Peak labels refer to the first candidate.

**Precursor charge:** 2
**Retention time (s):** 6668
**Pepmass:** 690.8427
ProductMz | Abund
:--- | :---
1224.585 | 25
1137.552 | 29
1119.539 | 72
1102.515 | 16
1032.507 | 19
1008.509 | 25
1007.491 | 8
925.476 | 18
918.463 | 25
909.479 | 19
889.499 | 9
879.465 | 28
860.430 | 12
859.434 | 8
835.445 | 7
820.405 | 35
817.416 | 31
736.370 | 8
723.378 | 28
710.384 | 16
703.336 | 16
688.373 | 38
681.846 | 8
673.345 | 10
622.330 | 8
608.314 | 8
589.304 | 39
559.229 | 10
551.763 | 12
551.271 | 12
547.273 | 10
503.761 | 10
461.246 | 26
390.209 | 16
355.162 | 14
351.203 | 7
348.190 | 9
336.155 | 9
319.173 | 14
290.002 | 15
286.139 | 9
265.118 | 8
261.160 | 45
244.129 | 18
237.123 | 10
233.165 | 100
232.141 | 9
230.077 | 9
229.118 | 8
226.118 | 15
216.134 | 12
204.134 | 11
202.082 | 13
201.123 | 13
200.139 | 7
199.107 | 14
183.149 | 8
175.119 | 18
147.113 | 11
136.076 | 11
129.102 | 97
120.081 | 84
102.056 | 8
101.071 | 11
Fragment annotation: [(175.119, "y1 +R"), (622.330, "y5"), (723.378, "y6 +T"), (879.465, "y8 +GV"), (1008.509, "y9 +E"), (1137.552, "y10 +E"), (1224.585, "y11 +S"), (244.129, "b2 +(cam)-VS"), (559.229, "b5 +EEG"), (1119.539, "y10-H2O"), (226.118, "b2-H2O"), (355.162, "b3-H2O"), (129.102, "a1"), (216.134, "a2"), (286.139, "int EGV"), (101.071, "Q immonium"), (102.056, "E immonium"), (120.081, "F immonium")]
Match: (cam)-VSEEGVTAQFTR 0.85
PTMs: carbamidomethylation on the N-terminus | Molecular formula: C58H93N17O22 | Calculated monoisotopic mass: 1379.6681 Da | Error: +2.0 ppm | Backbone bonds with an ion: 8 of 11 | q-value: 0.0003 | Order not fixed by the main ion series: A8-T11

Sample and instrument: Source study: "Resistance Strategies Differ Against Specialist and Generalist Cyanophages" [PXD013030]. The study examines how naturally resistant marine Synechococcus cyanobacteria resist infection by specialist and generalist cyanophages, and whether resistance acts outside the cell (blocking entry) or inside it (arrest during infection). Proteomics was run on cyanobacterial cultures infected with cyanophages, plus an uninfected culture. Sample details: organism: Synechococcus; treatment: cyanophage infection. Peptides were produced with trypsin as the protease. The mass spectrometer used was Q Exactive, with HCD as the fragmentation method.